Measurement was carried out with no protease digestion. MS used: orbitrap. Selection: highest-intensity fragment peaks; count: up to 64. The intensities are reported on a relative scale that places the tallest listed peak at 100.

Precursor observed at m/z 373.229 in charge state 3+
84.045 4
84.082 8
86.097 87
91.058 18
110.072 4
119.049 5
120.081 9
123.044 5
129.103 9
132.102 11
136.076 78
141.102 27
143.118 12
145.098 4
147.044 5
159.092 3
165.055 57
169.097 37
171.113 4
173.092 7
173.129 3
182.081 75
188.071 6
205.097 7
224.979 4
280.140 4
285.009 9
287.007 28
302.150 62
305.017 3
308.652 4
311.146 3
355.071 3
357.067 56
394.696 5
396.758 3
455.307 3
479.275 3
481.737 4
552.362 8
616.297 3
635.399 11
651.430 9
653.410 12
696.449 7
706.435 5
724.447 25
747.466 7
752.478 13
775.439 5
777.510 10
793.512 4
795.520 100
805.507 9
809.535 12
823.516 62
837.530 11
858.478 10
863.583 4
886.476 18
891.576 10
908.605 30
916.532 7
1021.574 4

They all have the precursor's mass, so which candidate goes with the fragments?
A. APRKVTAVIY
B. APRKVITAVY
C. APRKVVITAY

Answer: A
The matched b and y ions number 6 for A, 4 for B and 4 for C.

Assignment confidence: confident, 99%
Peak assignments:
m/z 84.082: imm. K-NH3
m/z 86.097: imm. L/I
m/z 136.076: imm. Y
m/z 141.102: a(2)
m/z 143.118: int AV-CO
m/z 145.098: int TA-CO
m/z 169.097: b(2)
m/z 171.113: int AV
m/z 173.092: int TA
m/z 182.081: y(1)
m/z 552.362: b(5)
m/z 635.399: b(6)-H2O
m/z 653.410: b(6)
m/z 696.449: a(7)
m/z 706.435: b(7)-H2O
m/z 724.447: b(7)
m/z 795.520: a(8)
m/z 805.507: b(8)-H2O
m/z 823.516: b(8)